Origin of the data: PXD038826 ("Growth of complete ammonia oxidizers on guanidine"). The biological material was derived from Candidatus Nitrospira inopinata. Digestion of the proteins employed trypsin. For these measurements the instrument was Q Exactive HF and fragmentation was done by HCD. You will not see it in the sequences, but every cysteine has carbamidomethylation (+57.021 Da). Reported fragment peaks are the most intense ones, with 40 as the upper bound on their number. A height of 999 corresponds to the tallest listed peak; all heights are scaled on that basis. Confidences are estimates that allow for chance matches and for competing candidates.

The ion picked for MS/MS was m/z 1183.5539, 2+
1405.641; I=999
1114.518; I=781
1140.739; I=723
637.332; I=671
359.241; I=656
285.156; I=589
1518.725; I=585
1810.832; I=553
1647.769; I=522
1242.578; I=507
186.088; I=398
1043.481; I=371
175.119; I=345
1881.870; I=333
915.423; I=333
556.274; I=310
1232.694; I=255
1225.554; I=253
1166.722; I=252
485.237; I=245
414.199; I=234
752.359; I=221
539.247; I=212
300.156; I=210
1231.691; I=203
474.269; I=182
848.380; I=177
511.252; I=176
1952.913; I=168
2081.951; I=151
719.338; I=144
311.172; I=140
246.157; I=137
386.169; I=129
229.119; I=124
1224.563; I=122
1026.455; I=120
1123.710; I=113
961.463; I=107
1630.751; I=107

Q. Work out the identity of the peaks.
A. 175.119 -> y1, 246.157 -> y2, 359.241 -> y3, 474.269 -> y4, 637.332 -> y5, 752.359 -> y6, 915.423 -> y7, 1043.481 -> y8, 1114.518 -> y9, 1242.578 -> y10, 1405.641 -> y11, 1518.725 -> y12, 1647.769 -> y13, 1810.832 -> y14, 1881.870 -> y15, 1952.913 -> y16, 2081.951 -> y17, 186.088 -> b2, 285.156 -> b3, 414.199 -> b4, 485.237 -> b5, 556.274 -> b6, 719.338 -> b7, 848.380 -> b8, 961.463 -> b9, 1026.455 -> y8-NH3, 1224.563 -> y10-H2O, 1225.554 -> y10-NH3, 1630.751 -> y13-NH3, 539.247 -> b6-NH3, 229.119 -> int VE, 300.156 -> int AVE

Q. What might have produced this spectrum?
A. NAVEAAYELYQAQYDYDLAR - 99%

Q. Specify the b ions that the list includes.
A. b2, b3, b4, b5, b6, b7, b8 and b9.

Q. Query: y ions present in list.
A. y1, y2, y3, y4, y5, y6, y7, y8, y9, y10, y11, y12, y13, y14, y15, y16 and y17.